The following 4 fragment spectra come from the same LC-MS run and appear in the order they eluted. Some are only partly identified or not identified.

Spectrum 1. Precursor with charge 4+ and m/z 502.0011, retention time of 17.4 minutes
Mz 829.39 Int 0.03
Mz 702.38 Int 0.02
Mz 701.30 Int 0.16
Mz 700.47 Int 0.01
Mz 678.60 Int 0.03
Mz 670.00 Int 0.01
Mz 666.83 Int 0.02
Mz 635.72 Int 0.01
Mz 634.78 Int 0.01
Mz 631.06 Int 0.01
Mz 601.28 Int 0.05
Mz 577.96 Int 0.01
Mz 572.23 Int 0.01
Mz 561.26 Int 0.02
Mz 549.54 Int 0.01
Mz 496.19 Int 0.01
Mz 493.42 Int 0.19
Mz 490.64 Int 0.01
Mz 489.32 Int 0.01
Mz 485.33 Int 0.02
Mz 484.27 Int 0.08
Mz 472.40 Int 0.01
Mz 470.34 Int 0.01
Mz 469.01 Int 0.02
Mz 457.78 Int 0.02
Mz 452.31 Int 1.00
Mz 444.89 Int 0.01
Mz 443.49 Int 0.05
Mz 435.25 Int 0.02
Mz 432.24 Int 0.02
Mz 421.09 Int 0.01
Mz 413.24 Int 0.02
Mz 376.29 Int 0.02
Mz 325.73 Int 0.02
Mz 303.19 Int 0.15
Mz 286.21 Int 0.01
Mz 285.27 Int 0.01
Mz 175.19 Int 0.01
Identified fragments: no ion series assigned
Candidate sequences: none found

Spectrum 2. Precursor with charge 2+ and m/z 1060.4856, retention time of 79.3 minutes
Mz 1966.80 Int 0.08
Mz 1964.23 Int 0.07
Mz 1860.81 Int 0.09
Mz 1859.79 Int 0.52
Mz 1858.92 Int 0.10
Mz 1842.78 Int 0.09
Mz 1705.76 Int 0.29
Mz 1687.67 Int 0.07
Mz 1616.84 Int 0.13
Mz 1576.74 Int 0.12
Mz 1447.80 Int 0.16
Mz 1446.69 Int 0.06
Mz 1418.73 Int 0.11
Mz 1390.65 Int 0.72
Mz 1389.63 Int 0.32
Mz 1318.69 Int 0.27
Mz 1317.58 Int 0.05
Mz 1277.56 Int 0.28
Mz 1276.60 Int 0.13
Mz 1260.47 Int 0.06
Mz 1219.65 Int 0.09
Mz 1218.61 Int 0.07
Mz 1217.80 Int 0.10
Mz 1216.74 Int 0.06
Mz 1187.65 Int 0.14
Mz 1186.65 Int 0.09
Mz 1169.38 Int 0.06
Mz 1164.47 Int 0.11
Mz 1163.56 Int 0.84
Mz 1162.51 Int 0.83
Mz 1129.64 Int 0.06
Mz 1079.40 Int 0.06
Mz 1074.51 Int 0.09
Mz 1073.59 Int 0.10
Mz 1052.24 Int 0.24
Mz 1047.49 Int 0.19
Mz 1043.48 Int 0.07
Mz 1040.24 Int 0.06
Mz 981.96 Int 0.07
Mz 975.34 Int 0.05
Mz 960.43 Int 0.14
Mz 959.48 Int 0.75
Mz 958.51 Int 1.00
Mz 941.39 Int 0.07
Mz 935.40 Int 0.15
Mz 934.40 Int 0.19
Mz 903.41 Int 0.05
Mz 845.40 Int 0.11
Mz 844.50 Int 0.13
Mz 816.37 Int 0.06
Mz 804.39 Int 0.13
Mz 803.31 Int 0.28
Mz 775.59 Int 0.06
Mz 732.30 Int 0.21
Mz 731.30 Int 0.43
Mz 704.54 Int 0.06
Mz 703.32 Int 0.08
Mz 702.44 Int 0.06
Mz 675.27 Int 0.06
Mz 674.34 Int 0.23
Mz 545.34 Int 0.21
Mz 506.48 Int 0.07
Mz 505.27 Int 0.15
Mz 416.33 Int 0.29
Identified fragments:
y_9: 958.51
b_8: 1162.51
y_9 isotope: 959.48
y_7: 731.30
b_10: 1389.63
b_2: 416.33
b_5: 803.31
b_4: 674.34
b_3: 545.34
y_7 isotope: 732.30
b_6: 934.40
b_7: 1047.49
y_5: 505.27
b_6 isotope: 935.40
b_9: 1276.60
y_8: 844.50
b_5 isotope: 804.39
b_15: 1858.92
y_10: 1073.59
y_11: 1186.65
y_15-NH3: 1687.67
y_9-NH3: 941.39
b_4 isotope: 675.27
y_13: 1446.69
y_12: 1317.58
Candidate sequences:
  (tmt)-ADEEEMLDNLPEAGDSR, probability 99%

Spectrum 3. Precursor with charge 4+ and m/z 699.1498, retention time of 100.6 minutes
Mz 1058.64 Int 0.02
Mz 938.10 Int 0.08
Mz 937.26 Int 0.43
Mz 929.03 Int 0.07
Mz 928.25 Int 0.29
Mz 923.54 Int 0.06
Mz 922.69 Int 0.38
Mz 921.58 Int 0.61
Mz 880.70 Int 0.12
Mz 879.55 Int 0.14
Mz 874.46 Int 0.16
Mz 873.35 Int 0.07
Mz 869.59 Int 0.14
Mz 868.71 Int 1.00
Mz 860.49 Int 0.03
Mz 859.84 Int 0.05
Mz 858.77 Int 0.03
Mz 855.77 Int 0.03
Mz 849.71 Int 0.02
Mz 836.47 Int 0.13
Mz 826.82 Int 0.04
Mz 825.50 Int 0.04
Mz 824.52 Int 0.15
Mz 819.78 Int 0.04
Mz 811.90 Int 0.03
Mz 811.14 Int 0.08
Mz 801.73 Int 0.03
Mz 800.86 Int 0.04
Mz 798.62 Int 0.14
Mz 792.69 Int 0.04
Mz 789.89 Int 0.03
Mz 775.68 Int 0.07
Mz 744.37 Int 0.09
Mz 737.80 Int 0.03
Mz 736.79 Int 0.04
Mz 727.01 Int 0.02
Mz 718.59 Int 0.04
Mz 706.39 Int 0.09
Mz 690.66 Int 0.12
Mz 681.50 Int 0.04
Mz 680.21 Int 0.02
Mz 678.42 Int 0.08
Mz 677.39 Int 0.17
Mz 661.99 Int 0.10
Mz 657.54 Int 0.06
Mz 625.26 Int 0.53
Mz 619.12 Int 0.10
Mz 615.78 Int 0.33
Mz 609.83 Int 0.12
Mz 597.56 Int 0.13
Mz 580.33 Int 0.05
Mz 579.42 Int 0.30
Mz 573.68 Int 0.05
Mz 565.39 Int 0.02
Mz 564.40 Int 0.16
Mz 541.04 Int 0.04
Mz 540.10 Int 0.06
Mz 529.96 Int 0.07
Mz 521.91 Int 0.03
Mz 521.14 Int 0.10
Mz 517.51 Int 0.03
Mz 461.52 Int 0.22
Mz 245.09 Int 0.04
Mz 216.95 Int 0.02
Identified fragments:
b_11^2+: 868.71
y_7: 921.58
b_12^3+: 625.26
b_12^2+: 937.26
y_7 isotope: 922.69
b_12-H2O^2+: 928.25
y_7^2+: 461.52
y_5: 677.39
y_4: 564.40
y_6: 824.52
b_16^3+: 798.62
b_17^3+: 836.47
b_6^2+: 597.56
b_7^2+: 661.99
b_15^3+: 744.37
y_5 isotope: 678.42
b_10^2+: 811.14
b_9^2+: 775.68
y_8^2+: 529.96
y_6 isotope: 825.50
b_8^2+: 718.59
y_13^2+: 800.86
y_4 isotope: 565.39
y_8: 1058.64
Candidate sequences:
  (tmt)-ILQHK(tmt)DELNADHPFIYIIR, probability 99%

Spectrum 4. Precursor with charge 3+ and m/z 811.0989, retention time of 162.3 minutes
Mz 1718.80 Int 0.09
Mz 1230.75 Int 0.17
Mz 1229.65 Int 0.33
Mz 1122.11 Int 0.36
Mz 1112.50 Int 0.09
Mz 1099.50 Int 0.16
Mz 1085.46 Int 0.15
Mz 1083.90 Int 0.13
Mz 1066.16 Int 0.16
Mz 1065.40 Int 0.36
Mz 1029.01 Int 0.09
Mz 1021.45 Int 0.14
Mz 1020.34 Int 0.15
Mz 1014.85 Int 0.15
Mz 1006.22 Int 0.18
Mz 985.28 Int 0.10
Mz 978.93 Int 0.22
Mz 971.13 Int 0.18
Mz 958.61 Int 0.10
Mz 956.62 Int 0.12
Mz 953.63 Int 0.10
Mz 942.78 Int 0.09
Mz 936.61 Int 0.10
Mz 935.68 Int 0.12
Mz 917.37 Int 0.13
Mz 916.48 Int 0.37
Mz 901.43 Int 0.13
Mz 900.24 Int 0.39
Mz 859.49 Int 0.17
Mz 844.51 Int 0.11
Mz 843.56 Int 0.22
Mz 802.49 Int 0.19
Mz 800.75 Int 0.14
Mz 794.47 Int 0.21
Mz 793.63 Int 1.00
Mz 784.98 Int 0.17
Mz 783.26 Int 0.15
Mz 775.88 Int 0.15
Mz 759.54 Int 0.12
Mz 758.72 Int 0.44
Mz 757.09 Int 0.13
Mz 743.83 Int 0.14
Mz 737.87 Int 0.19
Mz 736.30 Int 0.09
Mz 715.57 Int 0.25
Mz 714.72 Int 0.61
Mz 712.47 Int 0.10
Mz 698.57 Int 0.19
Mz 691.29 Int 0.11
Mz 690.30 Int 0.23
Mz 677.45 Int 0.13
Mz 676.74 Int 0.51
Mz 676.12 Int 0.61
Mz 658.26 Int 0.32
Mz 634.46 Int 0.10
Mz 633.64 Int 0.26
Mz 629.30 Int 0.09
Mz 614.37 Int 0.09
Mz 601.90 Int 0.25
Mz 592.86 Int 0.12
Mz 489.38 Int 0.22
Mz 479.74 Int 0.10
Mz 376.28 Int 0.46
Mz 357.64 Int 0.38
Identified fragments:
y_10^2+: 714.72
y_1: 376.28
y_11^2+: 758.72
y_14^2+: 900.24
b_9: 916.48
y_18^2+: 1065.40
y_19^2+: 1122.11
b_12: 1229.65
y_9^2+: 658.26
y_8^2+: 601.90
b_7: 690.30
y_5: 843.56
y_2: 489.38
b_14^2+: 737.87
y_16^2+: 971.13
b_16^2+: 859.49
b_12 isotope: 1230.75
y_17^2+: 1014.85
b_9 isotope: 917.37
y_15^2+: 935.68
y_5 isotope: 844.51
b_7 isotope: 691.29
y_6^2+: 479.74
y_6: 958.61
b_19^2+: 1029.01
Candidate sequences:
  (ac)-M(ox)ITSAAGIISLLDEDEPQLK(tmt), probability 99%

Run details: This one is from Homo sapiens. The sample: fraction: 2. Proteolysis: trypsin. Spectra were acquired by CID fragmentation; the instrument was Orbitrap Fusion Lumos. Fragment tolerance: 0.5 m/z.